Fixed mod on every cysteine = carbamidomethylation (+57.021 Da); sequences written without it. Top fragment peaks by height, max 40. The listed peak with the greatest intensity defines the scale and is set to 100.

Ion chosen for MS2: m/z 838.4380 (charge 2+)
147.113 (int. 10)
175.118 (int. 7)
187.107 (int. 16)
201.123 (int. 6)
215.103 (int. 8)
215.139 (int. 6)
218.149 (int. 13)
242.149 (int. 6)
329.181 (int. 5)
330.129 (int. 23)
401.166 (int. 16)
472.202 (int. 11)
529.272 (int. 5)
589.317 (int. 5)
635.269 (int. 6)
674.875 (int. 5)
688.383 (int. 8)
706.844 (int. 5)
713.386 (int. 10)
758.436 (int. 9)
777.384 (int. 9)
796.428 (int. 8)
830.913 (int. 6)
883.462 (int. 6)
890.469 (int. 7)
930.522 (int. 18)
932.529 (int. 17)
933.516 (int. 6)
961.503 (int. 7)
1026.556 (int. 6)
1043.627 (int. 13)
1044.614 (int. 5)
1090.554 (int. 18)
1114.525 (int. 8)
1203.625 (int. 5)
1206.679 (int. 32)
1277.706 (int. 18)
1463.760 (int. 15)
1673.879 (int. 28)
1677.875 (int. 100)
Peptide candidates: {"SSQVAIEALSAM(ox)PTVR": "90%"}
Elemental formula: C70H122N20O25S | Calculated mass: 1674.8611 Da | Explained intensity: 12% | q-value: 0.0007 | Precursor neutral mass: 1674.861 Da | Stretches of unproven order: S1-A5, S10-V15
Labelled peaks:
* 175.118 = y1
* 777.384 = y7
* 890.469 = y8
* 961.503 = y9
* 1090.554 = y10
* 1203.625 = y11
* 713.386 = y7-CH4SO

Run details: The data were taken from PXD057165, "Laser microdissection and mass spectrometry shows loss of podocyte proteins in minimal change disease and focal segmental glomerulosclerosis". The biological material was derived from Homo sapiens. FFPE kidney sections on PEN slides, deparaffinized; glomeruli laser-microdissected; proteins extracted by heating at 98°C in Tris/zwittergent, reduced with TCEP, alkylated with iodoacetamide, digested with trypsin/LysC; label-free LC-MS/MS on Q Exactive. The sample: material: kidney glomeruli (laser-microdissected, FFPE biopsy); clinical group: primary focal segmental glomerulosclerosis. Enzyme used for proteolysis: trypsin. Run on Q Exactive.